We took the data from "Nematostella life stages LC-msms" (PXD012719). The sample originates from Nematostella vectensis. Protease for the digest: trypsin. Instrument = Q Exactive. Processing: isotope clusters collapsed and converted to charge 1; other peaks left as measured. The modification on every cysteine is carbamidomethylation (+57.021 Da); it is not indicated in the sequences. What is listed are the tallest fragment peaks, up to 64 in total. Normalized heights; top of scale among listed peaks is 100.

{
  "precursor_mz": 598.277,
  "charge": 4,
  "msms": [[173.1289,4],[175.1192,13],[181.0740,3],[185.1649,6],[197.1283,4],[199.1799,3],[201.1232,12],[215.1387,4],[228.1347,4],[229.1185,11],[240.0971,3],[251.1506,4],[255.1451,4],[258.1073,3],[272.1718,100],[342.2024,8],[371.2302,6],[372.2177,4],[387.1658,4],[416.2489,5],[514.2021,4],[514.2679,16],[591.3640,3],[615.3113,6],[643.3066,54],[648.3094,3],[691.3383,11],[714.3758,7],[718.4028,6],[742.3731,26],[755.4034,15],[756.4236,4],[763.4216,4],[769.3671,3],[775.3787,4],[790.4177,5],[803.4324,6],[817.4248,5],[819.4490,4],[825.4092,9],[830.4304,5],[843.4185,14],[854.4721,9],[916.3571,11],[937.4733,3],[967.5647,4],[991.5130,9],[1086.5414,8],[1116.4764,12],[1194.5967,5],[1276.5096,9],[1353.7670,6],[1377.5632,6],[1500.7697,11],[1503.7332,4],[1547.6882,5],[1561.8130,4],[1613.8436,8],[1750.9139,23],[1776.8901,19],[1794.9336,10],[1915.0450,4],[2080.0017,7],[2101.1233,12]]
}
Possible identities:
1) RLEDEVTCSICIEHFNDPR, 0.45
2) RLEDEVTCSLCIEHFNDPR, 0.45
Measured neutral mass: 2389.079 Da
Ion assignments for the leading candidate: 175.1192 y1 | 255.1451 y2-NH3 | 272.1718 y2 | 514.2021 internal HFND | 514.2679 b4 | 615.3113 a5 | 643.3066 b5 | 648.3094 y5 | 714.3758 a6 | 742.3731 b6 | 825.4092 b7-H2O | 843.4185 b7 | 1547.6882 y12